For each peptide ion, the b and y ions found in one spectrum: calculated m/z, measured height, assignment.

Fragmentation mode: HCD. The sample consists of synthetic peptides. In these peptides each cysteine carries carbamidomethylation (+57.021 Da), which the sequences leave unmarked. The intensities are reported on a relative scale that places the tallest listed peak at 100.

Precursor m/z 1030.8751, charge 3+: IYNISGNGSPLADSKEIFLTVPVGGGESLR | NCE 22
(175.119 1) y1;
(277.155 2) b2;
(375.235 1) y3;
(391.198 8) b3;
(436.235 9) y9++;
(485.769 2) y10++;
(504.278 4) y4;
(504.282 4) b4;
(561.299 1) y5;
(591.314 2) b5;
(592.835 1) y12++;
(618.321 1) y6;
(648.335 1) b6;
(666.370 1) y13++;
(675.342 3) y7;
(762.378 1) b7;
(774.410 1) y8;
(819.400 1) b8;
(823.905 4) b16++;
(851.480 1) y16++;
(871.463 100) y9;
(880.447 5) b17++;
(894.996 1) y17++;
(906.432 4) b9;
(952.510 1) y18++;
(953.981 6) b18++;
(970.532 8) y10;
(988.028 2) y19++;
(1010.523 6) b19++;
(1061.047 8) b20++;
(1071.579 11) y11;
(1093.097 12) y21++;
(1110.581 9) b21++;
(1116.568 1) b11;
(1136.613 2) y22++;
(1165.124 3) y23++;
(1184.663 4) y12;
(1187.605 1) b12;
(1222.145 1) y24++;
(1250.656 5) y25++;
(1265.663 1) b25++;
(1294.172 10) y26++;
(1294.174 10) b26++;
(1302.632 1) b13;
(1331.732 4) y13;
(1350.714 2) y27++;
(1389.664 1) b14;
(1407.735 2) y28++;
(1458.753 1) b29++;
(1517.759 1) b15;
(1573.858 1) y15;
(1759.886 1) b17

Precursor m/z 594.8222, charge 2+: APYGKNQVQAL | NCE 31
(132.102 79) y1;
(169.097 100) b2;
(203.139 94) y2;
(316.164 2) b6++;
(331.198 33) y3;
(332.160 26) b3;
(380.193 43) b7++;
(389.182 14) b4;
(429.727 39) b8++;
(493.756 74) b9++;
(510.777 4) y9++;
(517.277 22) b5;
(529.275 28) b10++;
(558.325 2) y5;
(559.304 90) y10++;
(631.320 12) b6;
(672.367 3) y6;
(759.378 57) b7;
(800.462 7) y7;
(857.484 55) y8;
(858.447 93) b8;
(986.505 42) b9;
(1020.547 63) y9;
(1057.542 10) b10;
(1117.600 4) y10

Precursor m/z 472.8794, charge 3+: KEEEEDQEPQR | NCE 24
(175.119 9) y1;
(200.619 20) y3++;
(303.178 5) y2;
(387.187 8) b3;
(400.230 100) y3;
(516.230 16) b4;
(529.273 25) y4;
(645.273 12) b5;
(657.331 6) y5;
(760.300 15) b6;
(888.358 16) b7

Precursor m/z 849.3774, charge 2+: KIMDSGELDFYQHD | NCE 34
(134.045 1) y1;
(242.186 11) b2;
(271.104 100) y2;
(373.227 10) b3;
(399.162 13) y3;
(488.254 11) b4;
(495.234 1) b9++;
(562.226 16) y4;
(562.238 16) y9++;
(568.768 1) b10++;
(575.286 2) b5;
(632.307 1) b6;
(650.300 1) b11++;
(709.294 16) y5;
(761.350 6) b7;
(782.859 1) b13++;
(824.321 10) y6;
(874.434 4) b8;
(937.405 6) y7;
(989.461 11) b9;
(1066.448 2) y8;
(1123.469 4) y9;
(1136.529 6) b10;
(1210.501 9) y10;
(1299.593 3) b11;
(1325.528 5) y11;
(1427.651 2) b12;
(1456.568 5) y12;
(1569.653 1) y13